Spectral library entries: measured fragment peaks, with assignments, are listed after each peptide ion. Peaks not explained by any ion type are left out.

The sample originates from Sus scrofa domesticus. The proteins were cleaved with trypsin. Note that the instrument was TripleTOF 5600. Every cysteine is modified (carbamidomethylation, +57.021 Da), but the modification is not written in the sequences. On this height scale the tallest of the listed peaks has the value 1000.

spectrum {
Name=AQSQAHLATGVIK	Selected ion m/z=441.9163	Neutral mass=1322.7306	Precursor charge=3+
#mz	I	ion
1124.644	1000	y11
1235.678	222	y12-NH3
701.453	142	y7
200.102	133	b2
436.241	130	precursor-NH3+++
588.370	123	y6
626.852	104	y12++
435.914	100	precursor-H2O+++
183.075	78	b2-NH3
909.556	74	y9
838.506	73	y8
260.196	70	y2
419.764	69	y8++
147.113	48	y1
216.098	47	int(QS)
110.071	42	imm(H)
1234.701	42	y12-H2O
130.085	32	y1-NH3
424.190	32	int(SQAH)
553.825	32	y11-H2O++
416.289	27	y4
617.854	27	y12-H2O++
719.340	27	b7-NH3
}
Confidence: firm

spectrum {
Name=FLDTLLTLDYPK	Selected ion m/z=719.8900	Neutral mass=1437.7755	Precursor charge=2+
#mz	I	ion
1178.643	1000	y10
849.466	965	y7
233.166	509	a2
1063.599	487	y9
962.553	404	y8
736.387	385	y6
120.081	338	imm(F)
407.228	260	y3
330.167	256	int(LDT)
261.161	231	b2
312.153	231	int(LDT-H2O)
703.395	194	b6
376.183	155	b3
522.250	144	y4
635.332	144	y5
590.320	129	b5
477.228	115	b4
1291.734	115	y11
}
Confidence: good

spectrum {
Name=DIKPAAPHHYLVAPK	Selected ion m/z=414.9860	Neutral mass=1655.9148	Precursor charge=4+
#mz	I	ion
531.299	1000	y9++
244.167	827	y2
525.305	769	b5
484.266	533	b9++
1130.572	505	b10
354.535	498	y9+++
315.204	479	y3
827.479	376	y7
482.764	371	y8++
830.451	360	b8
622.335	303	b11++
147.111	298	y1
201.123	273	a2
596.346	269	b6
297.193	269	y3-H2O
527.347	269	y5
690.412	269	y6
136.075	239	imm(Y)
322.187	239	y8+++
476.946	235	y13+++
129.103	205	y1-H2O
130.087	205	y1-NH3
372.179	205	int(PHH)
648.330	200	int(PHHYL)
110.074	171	imm(H)
650.859	171	y12++
707.382	171	b13++
}
Confidence: firm

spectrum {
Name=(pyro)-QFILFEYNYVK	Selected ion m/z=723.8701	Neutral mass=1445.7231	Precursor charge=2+
#mz	I	ion
962.460	1000	y7
815.399	630	y6
372.190	381	b3
686.359	311	y5
1075.552	250	y8
632.348	107	b5
344.199	98	a3
278.114	68	int(YN)
798.364	58	y6-NH3
554.228	48	int(FEYN)
945.428	48	y7-NH3
147.114	39	y1
797.376	39	y6-H2O
136.076	39	imm(Y)
231.111	39	a2
277.120	39	int(FE)
570.221	39	int(EYNY)
377.184	29	int(NYV)
409.253	29	y3
506.262	29	y4-NH3
523.285	29	y4
761.389	29	b6
130.088	19	y1-NH3
1058.532	19	y8-NH3
}
Confidence: firm

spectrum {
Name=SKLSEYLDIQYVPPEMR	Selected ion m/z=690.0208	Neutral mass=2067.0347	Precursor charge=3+
#mz	I	ion
629.308	1000	y5
891.444	307	y7
936.467	210	b8
1177.618	158	b10
728.374	127	y6
1049.550	120	b9
306.162	110	y2
1021.560	97	a9
1019.512	94	y8
1340.671	88	b11
532.263	84	y4
821.440	68	b7
589.304	51	b10++
708.367	51	b6
435.203	48	y3
101.071	43	imm(Q)
612.282	43	y5-NH3
1439.715	42	b12
545.302	35	b5
175.121	34	y1
242.148	26	int(IQ)
329.212	26	b3
380.146	26	int(SEY)
1160.579	17	b10-NH3
1323.639	17	b11-NH3
}
Confidence: firm